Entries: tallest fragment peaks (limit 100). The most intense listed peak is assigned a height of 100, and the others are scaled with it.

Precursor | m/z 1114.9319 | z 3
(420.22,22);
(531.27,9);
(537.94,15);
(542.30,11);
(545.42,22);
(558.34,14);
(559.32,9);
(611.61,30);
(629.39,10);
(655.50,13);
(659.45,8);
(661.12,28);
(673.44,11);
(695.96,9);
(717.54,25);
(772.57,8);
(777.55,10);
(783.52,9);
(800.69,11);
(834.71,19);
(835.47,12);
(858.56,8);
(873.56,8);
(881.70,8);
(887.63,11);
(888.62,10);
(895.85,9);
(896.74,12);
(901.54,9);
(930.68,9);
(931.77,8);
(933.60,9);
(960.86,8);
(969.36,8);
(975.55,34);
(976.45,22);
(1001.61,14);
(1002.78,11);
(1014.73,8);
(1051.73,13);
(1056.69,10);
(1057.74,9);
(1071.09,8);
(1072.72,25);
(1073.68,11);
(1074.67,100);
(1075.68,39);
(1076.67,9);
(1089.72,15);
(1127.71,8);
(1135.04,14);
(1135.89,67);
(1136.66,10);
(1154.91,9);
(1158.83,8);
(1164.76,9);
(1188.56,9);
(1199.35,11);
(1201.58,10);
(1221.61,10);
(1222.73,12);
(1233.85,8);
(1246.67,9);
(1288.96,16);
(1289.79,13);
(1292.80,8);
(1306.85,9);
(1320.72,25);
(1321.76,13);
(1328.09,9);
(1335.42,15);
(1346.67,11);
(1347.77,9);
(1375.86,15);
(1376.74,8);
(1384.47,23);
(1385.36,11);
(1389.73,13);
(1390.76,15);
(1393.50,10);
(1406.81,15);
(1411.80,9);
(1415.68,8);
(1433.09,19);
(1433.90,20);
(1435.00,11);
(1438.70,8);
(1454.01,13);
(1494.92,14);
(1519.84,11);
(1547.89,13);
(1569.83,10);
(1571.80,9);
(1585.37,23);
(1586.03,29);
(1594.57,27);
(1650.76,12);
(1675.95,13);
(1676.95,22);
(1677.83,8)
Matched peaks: b1 420.22, b7²⁺ 537.94, y9²⁺ 545.42, y4 558.34, b8²⁺ 611.61, b9²⁺ 661.12, b10²⁺ 717.54, y13²⁺ 777.55, y6-NH3 783.52, y6 800.69, y14²⁺ 834.71, b13²⁺ 895.85, b14-NH3²⁺ 960.86, y25³⁺ 975.55, y8-NH3 1001.61, y8-NH3 iso1 1002.78, b7-H2O 1056.69, b7 1074.67, b7 iso1 1075.68, y9 1089.72, b17²⁺ 1127.71, a9 1292.80, b9 1320.72, b9 iso1 1321.76, y24²⁺ or b22-H2O²⁺ 1384.47, b22²⁺ 1393.50, y12 1406.81, b10 1433.90, b10 iso1 1435.00, b12 1675.95
Proposed peptide: [+304.2054]-DRVGVQDFVLLENFTSEAAFIENLRR (0.90)
PTMs: an iTRAQ 8-plex tag on the N-terminus | Molecular formula: C142[13C]7H236N41[15N]O45 | Monoisotopic mass: 3341.7675 Da | Precursor error: +1.9 ppm | Matched intensity: 41% | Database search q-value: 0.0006 | From protein: Unconventional myosin-Ic (Myo1c, Q63355) | Location: 25-50 | Precursor neutral mass: 3341.774 Da

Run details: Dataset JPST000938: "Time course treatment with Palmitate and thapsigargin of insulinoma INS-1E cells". Organism: Rattus rattus. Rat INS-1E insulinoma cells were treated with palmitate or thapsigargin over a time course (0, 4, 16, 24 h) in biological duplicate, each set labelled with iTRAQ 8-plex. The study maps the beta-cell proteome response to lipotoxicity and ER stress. Sample conditions: material: INS-1E insulinoma cells; strain: INS-1E. Digested with trypsin. Acquisition details: instrument LTQ Orbitrap Velos, fragmentation CID. Fragments were measured at unit resolution, so match them within 0.5 m/z.